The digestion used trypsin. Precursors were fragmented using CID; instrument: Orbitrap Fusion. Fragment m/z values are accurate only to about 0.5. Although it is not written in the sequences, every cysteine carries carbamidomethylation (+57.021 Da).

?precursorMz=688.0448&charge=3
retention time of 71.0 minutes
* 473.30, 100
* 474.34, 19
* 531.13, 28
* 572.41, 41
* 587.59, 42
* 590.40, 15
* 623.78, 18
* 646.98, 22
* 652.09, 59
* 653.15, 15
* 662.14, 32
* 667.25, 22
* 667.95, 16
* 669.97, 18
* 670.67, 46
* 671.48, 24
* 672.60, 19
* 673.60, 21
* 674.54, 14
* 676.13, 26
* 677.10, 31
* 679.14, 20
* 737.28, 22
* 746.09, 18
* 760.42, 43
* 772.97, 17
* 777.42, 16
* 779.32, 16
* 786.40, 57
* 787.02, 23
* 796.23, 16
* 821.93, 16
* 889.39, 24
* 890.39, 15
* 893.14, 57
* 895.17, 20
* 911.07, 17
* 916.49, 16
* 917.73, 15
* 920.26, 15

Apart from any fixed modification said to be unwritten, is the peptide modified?
The answer is no.

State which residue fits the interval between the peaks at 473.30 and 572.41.
Delta = 99.11; match: valine (V) (residue mass 99.07).

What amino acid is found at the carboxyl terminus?
The residue is arginine (R).

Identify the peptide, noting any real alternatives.
VEGDRLVYQLESTVAQVR (0.99)

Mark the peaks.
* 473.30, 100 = y4
* 474.34, 19 = y4 M+1
* 531.13, 28 = b9^2+
* 572.41, 41 = y5
* 587.59, 42 = b10^2+
* 590.40, 15 = ?
* 623.78, 18 = ?
* 646.98, 22 = ?
* 652.09, 59 = b11^2+
* 653.15, 15 = ?
* 662.14, 32 = ?
* 667.25, 22 = ?
* 667.95, 16 = ?
* 669.97, 18 = ?
* 670.67, 46 = ?
* 671.48, 24 = ?
* 672.60, 19 = ?
* 673.60, 21 = y6
* 674.54, 14 = ?
* 676.13, 26 = ?
* 677.10, 31 = ?
* 679.14, 20 = ?
* 737.28, 22 = ?
* 746.09, 18 = b13^2+
* 760.42, 43 = y7
* 772.97, 17 = ?
* 777.42, 16 = ?
* 779.32, 16 = ?
* 786.40, 57 = ?
* 787.02, 23 = ?
* 796.23, 16 = ?
* 821.93, 16 = ?
* 889.39, 24 = y8
* 890.39, 15 = y8 M+1
* 893.14, 57 = ?
* 895.17, 20 = b16^2+
* 911.07, 17 = ?
* 916.49, 16 = ?
* 917.73, 15 = ?
* 920.26, 15 = ?

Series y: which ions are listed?
y4, y5, y6, y7 and y8.

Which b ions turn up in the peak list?
b9, b10, b11, b13 and b16.

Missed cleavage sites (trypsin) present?
The count is 1, after R5.

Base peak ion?
The ion observed at m/z 473.30 is y4. It represents the last 4 residues (AQVR), charge 1+.